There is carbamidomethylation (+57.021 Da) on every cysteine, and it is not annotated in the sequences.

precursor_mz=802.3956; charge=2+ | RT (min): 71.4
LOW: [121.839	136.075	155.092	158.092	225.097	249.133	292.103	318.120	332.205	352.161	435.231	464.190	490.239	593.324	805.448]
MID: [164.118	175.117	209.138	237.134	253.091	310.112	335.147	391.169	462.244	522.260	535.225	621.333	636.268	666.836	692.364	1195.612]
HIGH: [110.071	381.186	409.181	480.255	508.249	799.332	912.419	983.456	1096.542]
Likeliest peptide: VGDHVIALYTAECR
Confidence in the match: very high, 99%
Mods: only the fixed ones
Intensity explained: 92%
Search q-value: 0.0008
Protein: S-(hydroxymethyl)glutathione dehydrogenase (DASC09_012370, A0AAV5QGK2)
Position in protein: 91-104
Measured neutral mass: 1602.777 Da
Residues whose order the peaks leave open: V1-D3
Fragment assignments: y1 175.117, y2 335.147, y3 464.190, y4 535.225, y5 636.268, y6 799.332, y7 912.419, y8 983.456, y9 1096.542, y10 1195.612, y11++ 666.836, b4 409.181, b5 508.249, b6 621.333, b7 692.364, b8 805.448, y1-NH3 158.092, y2-NH3 318.120, b4-H2O 391.169, b5-H2O 490.239, a4 381.186, a5 480.255, HV-CO internal 209.138, DH-CO internal 225.097, HV internal 237.134, DH internal 253.091, GDH internal 310.112, DHV internal 352.161, H immonium 110.071, Y immonium 136.075

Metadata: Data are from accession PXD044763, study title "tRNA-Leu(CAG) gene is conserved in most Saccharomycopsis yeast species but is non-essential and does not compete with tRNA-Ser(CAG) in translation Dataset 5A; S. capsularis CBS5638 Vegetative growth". The material is from Saccharomycopsis capsularis. Conditions of this sample: strain: CBS5638; material: cells; time: 3 days (vegetative growth); medium: YPD agar. Protease used: trypsin. Note that the data were acquired on Q Exactive with HCD fragmentation.